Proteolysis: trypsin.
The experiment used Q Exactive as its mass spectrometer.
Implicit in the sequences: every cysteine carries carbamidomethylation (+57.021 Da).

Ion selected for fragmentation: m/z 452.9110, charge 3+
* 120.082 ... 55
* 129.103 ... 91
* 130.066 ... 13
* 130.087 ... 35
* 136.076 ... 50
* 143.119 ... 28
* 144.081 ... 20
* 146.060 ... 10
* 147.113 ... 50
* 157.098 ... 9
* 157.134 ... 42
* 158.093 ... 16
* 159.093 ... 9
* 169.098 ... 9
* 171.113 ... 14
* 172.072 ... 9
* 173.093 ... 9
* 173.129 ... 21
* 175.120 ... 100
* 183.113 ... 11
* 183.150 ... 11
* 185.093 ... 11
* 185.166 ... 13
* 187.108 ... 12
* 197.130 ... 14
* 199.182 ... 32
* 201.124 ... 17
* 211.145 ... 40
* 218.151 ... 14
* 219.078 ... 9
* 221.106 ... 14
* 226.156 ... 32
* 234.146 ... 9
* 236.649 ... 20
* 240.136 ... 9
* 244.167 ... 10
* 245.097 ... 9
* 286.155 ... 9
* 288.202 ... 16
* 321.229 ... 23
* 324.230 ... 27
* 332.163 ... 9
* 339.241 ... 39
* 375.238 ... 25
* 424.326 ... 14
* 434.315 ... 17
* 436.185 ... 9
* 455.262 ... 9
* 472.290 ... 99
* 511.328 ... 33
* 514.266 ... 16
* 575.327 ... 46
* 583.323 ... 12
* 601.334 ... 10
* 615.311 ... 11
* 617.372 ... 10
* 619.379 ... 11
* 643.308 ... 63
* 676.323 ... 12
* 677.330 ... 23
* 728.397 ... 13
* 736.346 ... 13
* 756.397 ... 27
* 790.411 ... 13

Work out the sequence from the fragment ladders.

Since the precursor at m/z 452.9110 has charge 3+, its neutral mass is 1355.711 Da.

Take water plus a proton (19.018) as the start and read the y series from the C-terminus:
y1 175.120: +156.102 = R
y2 288.202: +113.082 = L/I
y3 375.238: +87.036 = S
y4 472.290: +97.052 = P
y5 601.334: +129.044 = E
Taking the last y ion from MH+ leaves 755.38 = unidentified residues

b series | from N-terminus | start H+ (1.007):
b2 286.155: +285.148 = a gap, perhaps E + R, or V + W
b4 514.266: +228.111 = a gap, perhaps D + L/I, or E + V, or M + P
b5 643.308: +129.042 = E
b6 756.397: +113.089 = L/I

From these steps alone: <285.148><228.111>ELEPSLR. L stands for leucine or isoleucine, which have the same mass.

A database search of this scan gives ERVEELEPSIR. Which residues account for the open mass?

Gap 285.148 -> ER (285.144)
Gap 228.111 -> VE (228.111)
Total: 1355.704 Da calculated, 1355.711 Da from the precursor.

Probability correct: 0.99
Fragment ions:
175.120: y(1)
288.202: y(2)
375.238: y(3)
472.290: y(4)
236.649: y(4)(2+)
601.334: y(5)
286.155: b(2)
514.266: b(4)
643.308: b(5)
756.397: b(6)
158.093: y(1)-NH3
455.262: y(4)-NH3
583.323: y(5)-H2O
615.311: a(5)
728.397: a(6)